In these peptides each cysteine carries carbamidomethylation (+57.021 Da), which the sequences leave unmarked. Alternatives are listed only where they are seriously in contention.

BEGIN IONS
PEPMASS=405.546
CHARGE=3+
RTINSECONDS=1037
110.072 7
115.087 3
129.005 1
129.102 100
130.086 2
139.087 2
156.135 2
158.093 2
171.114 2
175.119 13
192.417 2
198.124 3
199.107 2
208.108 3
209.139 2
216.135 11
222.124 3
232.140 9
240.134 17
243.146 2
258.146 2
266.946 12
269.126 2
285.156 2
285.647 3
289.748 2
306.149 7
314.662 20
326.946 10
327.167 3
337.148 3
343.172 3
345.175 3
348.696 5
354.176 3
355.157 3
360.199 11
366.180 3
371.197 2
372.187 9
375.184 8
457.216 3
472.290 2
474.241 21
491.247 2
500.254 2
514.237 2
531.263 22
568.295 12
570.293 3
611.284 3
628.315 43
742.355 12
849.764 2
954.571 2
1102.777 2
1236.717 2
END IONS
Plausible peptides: {"SKEKNPGNQGR": "95%"}
Modified residues: none | Elemental formula: C48H83N19O18 | Intensity explained: 55% | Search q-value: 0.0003 | Stretches of unproven order: S1-K2
Assigned peaks:
158.093: y1-NH3
175.119: y1
198.124: b2-H2O
199.107: b2-NH3
216.135: b2
232.140: y2
240.134: internal KE-H2O
243.146: internal KN
258.146: internal KE
269.126: internal NPG
285.156: b5-H2O 2+
285.647: b5-NH3 2+
306.149: y6-NH3 2+
314.662: y6 2+
327.167: b3-H2O
343.172: y3-NH3
345.175: b3
354.176: internal EKN-H2O
360.199: y3
371.197: b7 2+
372.187: internal EKN
457.216: y4-NH3
474.241: y4
491.247: y9-H2O 2+
500.254: y9 2+
514.237: y5-NH3
531.263: y5
570.293: b5-NH3
611.284: y6-NH3
628.315: y6
742.355: y7

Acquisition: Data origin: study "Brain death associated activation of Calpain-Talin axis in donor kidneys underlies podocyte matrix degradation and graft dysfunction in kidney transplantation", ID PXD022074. The specimen is from Homo sapiens. The sample: run type: fraction series; material: kidney cortex biopsy, pooled; fraction: gel slice 04. The enzyme used for digestion was trypsin. Mass spectrometer: Q Exactive HF.